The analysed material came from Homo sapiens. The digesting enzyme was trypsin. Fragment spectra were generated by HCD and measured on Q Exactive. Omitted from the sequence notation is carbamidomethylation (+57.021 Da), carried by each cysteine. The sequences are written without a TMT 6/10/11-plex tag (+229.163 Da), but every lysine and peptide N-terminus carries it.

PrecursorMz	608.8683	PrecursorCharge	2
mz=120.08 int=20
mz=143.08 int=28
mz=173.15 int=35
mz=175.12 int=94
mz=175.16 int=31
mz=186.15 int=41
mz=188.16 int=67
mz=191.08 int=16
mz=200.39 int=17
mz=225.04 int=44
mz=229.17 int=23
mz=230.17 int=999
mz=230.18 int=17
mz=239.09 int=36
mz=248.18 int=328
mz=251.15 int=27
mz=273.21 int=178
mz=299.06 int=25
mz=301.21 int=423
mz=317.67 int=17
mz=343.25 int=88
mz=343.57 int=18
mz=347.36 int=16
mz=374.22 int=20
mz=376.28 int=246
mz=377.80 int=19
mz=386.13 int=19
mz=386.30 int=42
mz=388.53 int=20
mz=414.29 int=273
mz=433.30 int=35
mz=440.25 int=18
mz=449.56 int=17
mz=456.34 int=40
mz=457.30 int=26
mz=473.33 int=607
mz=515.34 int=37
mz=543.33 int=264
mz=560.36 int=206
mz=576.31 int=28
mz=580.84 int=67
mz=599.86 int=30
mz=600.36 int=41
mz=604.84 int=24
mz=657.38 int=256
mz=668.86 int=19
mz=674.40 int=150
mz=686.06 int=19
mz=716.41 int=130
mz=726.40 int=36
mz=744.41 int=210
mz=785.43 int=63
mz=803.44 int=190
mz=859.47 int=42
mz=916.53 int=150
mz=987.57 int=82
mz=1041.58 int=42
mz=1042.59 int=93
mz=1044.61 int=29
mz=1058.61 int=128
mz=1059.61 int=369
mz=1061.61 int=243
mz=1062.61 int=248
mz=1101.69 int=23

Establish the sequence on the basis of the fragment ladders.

Precursor: m/z 608.8683; charge: 2+; neutral mass: 1215.722 Da.

Stepping through the y ions from the C-terminus, beginning from water plus a proton (19.018):
y1 376.28: +357.26 = K(+229.16)
y2 473.33: +97.05 = P
y3 560.36: +87.03 = S
y4 674.40: +114.04 = N
y5 803.44: +129.04 = E
y6 916.53: +113.09 = L/I
Gap between the last y ion and the whole peptide (MH+): 300.20 = A with the terminal +229.16

Reading the b ions from the N-terminus, with a proton (1.007) as the start:
b1 301.21: +300.20 = A with the terminal +229.16
b2 414.29: +113.08 = L/I
b3 543.33: +129.04 = E
b4 657.38: +114.05 = N
b5 744.41: +87.03 = S
From the last b ion to the whole peptide (MH+, less water): 454.31 = a gap that may be K(+229.16) + P (this step gives no order)

Sequence matched: ALENSPK (theoretical mass 1215.723 Da). The steps do not tell L from I, so the letters chosen there are not shown by the ladders.

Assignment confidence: 99%
Peak identities: y1 = 376.28, y2 = 473.33, y3 = 560.36, y4 = 674.40, y5 = 803.44, y6 = 916.53, b1 = 301.21, b2 = 414.29, b3 = 543.33, b4 = 657.38, b5 = 744.41, y5-H2O = 785.43, b5-H2O = 726.40, a1 = 273.21, a2 = 386.30, a3 = 515.34, p-H2O 2+ = 599.86, p-NH3 2+ = 600.36, cleaved tag = 230.17